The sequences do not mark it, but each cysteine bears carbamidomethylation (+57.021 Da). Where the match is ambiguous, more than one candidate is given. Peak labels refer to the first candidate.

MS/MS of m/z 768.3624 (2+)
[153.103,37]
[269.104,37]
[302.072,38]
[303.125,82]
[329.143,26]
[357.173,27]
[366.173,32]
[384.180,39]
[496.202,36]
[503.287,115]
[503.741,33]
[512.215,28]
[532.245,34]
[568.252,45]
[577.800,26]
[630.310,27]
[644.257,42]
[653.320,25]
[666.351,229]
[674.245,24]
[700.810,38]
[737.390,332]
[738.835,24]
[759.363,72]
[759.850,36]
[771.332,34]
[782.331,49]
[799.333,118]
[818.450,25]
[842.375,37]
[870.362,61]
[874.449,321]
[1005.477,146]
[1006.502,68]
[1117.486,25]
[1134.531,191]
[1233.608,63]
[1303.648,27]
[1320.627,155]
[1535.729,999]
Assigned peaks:
ion	m/z
y4	503.29
y5	666.35
y6	737.39
y7	874.45
y8	1005.48
y9	1134.53
y10	1233.61
y11	1320.63
b3	303.13
b7	799.33
b8	870.36
y9-17	1117.49
b4-18	384.18
b6-18	644.26
a8	842.38
prec-18(2+)	759.36
prec-17(2+)	759.85
internal MH	269.10
Rank 1: TNSVEMHAYTVQR (confident)
Calculated mass: 1534.7198 Da
Cleavages seen: 8 of 12
Species: Mus musculus
Observed mass: 1534.710 Da
Peptide ends: one end was not made by the enzyme

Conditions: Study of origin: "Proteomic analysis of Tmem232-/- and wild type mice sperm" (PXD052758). The sample material stems from Mus musculus. The sample: material: sperm from caudal epididymis; time: 8 weeks old; multiplexed genotypes: Tmem232 knockout and wild type. Digestion enzyme: trypsin. Source instrument: timsTOF Pro. Charge deconvolution was applied to those fragments whose charge was readable.